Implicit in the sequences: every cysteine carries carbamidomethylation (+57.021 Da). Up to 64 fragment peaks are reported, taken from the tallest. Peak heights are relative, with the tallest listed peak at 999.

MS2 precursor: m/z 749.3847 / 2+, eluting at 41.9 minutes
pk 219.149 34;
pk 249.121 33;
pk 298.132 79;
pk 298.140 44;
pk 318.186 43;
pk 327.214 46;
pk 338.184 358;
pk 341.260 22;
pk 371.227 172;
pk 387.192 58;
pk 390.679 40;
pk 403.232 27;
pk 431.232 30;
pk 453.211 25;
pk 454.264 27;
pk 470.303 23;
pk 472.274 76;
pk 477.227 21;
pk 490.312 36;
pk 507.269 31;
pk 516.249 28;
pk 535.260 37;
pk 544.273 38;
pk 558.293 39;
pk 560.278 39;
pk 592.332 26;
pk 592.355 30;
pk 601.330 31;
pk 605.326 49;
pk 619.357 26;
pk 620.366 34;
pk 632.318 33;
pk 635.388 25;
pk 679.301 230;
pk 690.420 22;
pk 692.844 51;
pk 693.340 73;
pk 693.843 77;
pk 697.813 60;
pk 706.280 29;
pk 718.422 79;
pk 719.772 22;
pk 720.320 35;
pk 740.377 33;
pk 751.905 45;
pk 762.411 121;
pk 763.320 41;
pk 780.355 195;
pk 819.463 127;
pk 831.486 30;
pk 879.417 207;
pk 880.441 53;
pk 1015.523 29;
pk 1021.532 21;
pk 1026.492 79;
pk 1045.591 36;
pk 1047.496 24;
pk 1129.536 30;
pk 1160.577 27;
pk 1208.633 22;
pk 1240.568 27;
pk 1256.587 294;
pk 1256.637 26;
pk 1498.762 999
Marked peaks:
338.184	y(2)
371.227	b(3)
390.679	y(6)(2+)
453.211	y(3)
454.264	b(4)-18
472.274	b(4)
601.330	b(5)-18
619.357	b(5)
679.301	y(5)
690.420	a(6)
692.844	y(11)(2+)
693.340	y(11)(2+) 13C
693.843	y(11)(2+) 13C2
718.422	b(6)
740.377	prec-18(2+)
763.320	y(6)-17
780.355	y(6)
819.463	b(7)
879.417	y(7)
1026.492	y(8)
1160.577	b(10)
1256.587	y(10)
Suggested sequence: IKETFVTPEDYR (0.99)
Monoisotopic mass: 1496.7511 Da; Precursor mass error: +2.5 ppm; Explained intensity: 48%; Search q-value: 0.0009; Specificity: one end was not made by the enzyme; Order taken from the database: P8-E9, Y11-R12

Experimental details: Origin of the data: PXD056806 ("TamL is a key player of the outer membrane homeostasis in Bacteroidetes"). The sample derives from Flavobacterium johnsoniae. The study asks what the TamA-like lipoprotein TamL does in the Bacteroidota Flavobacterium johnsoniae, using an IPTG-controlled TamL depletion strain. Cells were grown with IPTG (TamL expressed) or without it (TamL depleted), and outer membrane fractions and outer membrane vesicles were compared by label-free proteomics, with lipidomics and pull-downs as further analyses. Sample conditions: medium: CYE medium. The digestion used trypsin. Data were collected on timsTOF Pro.